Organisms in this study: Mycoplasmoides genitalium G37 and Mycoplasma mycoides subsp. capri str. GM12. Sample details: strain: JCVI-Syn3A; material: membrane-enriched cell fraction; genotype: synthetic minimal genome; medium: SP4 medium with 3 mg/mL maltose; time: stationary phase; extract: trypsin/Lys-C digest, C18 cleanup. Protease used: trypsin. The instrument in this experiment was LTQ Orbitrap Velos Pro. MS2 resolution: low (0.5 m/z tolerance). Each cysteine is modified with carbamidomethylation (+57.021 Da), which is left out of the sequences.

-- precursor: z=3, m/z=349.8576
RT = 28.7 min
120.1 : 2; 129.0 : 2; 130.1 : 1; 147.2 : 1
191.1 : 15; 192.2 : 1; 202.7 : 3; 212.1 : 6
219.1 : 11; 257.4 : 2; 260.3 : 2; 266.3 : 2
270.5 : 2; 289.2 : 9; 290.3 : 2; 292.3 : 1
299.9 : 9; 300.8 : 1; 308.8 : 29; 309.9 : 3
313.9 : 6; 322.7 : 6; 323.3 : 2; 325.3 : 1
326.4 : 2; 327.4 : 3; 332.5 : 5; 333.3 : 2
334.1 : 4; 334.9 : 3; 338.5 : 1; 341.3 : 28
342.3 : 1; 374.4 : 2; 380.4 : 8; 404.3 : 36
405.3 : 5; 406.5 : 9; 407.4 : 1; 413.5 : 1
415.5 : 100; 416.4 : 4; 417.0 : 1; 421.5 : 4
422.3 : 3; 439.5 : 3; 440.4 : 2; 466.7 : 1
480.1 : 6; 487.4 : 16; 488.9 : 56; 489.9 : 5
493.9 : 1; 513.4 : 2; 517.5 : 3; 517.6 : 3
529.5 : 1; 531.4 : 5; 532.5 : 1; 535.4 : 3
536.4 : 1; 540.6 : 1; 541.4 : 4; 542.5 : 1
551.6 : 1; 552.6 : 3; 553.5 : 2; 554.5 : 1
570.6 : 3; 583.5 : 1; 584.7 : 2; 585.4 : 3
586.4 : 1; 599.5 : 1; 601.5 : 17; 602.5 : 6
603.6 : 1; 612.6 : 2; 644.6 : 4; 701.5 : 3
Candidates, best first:
1. AFKPSIDNR (strong, 95%)
Mods: none; Molecular formula: C46H74N14O14; Monoisotopic mass: 1046.5509 Da; Precursor error: +0.1 ppm; Share of listed intensity explained: 53%
Interpreted peaks: [(120.1, "imm(F)"), (191.1, "a2"), (219.1, "b2"), (289.2, "y2"), (322.7, "b6^2"), (380.4, "b7^2"), (404.3, "y3"), (405.3, "y3+i"), (406.5, "y7-H2O^2"), (415.5, "y7^2"), (488.9, "y8^2"), (517.5, "y4"), (531.4, "b5"), (532.5, "b5+i"), (644.6, "b6"), (701.5, "y6")]